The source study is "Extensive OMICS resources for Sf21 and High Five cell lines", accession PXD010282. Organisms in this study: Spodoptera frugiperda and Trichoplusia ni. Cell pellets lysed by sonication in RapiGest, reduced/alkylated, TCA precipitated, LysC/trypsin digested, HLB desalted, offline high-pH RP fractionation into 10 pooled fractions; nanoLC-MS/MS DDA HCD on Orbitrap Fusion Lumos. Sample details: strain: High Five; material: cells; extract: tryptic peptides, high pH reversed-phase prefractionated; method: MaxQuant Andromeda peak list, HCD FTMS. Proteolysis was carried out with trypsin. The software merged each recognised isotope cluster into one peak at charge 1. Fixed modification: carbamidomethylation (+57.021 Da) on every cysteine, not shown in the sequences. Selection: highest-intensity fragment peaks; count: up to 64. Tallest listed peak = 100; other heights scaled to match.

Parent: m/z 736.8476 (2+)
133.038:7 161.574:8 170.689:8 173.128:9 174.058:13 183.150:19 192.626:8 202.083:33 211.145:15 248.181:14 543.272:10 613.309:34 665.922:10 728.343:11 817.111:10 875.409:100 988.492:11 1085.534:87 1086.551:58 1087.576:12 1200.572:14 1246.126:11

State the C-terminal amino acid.
R, arginine.

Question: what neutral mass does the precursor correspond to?
1471.681 Da, found by subtracting 1.00728 from the m/z and multiplying the difference by 2.

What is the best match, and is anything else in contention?
[Acetyl]-MVDPIFDYQFR [0.99]

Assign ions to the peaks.
174.058 = b1, 183.150 = PI-CO internal, 211.145 = PI internal, 543.272 = y8++, 613.309 = y4, 728.343 = y5, 875.409 = y6, 988.492 = y7, 1085.534 = y8, 1200.572 = y9